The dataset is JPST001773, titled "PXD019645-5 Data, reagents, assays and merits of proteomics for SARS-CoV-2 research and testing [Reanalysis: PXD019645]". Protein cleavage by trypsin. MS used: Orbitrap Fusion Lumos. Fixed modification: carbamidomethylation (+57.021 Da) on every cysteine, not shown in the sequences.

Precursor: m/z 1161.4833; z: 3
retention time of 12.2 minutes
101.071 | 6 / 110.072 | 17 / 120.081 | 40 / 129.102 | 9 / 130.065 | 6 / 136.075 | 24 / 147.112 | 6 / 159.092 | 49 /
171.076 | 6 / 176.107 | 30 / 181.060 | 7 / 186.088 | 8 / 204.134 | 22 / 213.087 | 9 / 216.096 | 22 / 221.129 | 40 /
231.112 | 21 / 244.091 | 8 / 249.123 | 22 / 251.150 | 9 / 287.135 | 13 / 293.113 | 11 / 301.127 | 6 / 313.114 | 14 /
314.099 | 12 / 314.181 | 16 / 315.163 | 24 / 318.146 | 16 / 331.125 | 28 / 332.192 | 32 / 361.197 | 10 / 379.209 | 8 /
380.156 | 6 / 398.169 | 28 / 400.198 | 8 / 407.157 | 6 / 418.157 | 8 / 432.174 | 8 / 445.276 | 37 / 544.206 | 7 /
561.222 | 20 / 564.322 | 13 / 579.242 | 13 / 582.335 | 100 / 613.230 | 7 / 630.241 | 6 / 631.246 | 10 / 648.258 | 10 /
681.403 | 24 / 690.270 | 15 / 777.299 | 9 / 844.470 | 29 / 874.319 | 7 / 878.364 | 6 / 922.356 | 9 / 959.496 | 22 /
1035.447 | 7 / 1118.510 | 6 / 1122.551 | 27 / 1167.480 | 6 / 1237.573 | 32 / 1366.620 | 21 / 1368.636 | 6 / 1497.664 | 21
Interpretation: FTSQDSPDGQYENSEGGWMEDYDYVHLQGK
P(correct): 0.99
Theoretical neutral mass: 3481.4317 Da
Bonds covered: 15 of 29
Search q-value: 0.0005
Explained peaks: 101.071 (imm. Q) | 110.072 (imm. H) | 120.081 (imm. F) | 129.102 (y1-H2O) | 136.075 (imm. Y) | 147.112 (y1) | 159.092 (imm. W) | 186.088 (internal GQ) | 204.134 (y2) | 213.087 (internal PD) | 216.096 (internal SQ) | 221.129 (a2) | 231.112 (b2-H2O) | 244.091 (internal QD) | 249.123 (b2) | 251.150 (internal HL) | 293.113 (internal YE) | 301.127 (internal GGW) | 313.114 (internal SQD-H2O) | 314.181 (y3-H2O) | 315.163 (y3-NH3) | 318.146 (b3-H2O) | 331.125 (internal SQD) | 332.192 (y3) | 379.209 (internal HLQ) | 398.169 (internal PDGQ) | 400.198 (internal YVH) | 407.157 (internal YEN) | 418.157 (internal SQDS) | 432.174 (internal TSQD) | 445.276 (y4) | 561.222 (b5-H2O) | 579.242 (b5) | 582.335 (y5) | 648.258 (b6-H2O) | 681.403 (y6) | 690.270 (internal PDGQYE) | 844.470 (y7) | 878.364 (b8) | 959.496 (y8) | 1122.551 (y9) | 1237.573 (y10) | 1366.620 (y11) | 1497.664 (y12)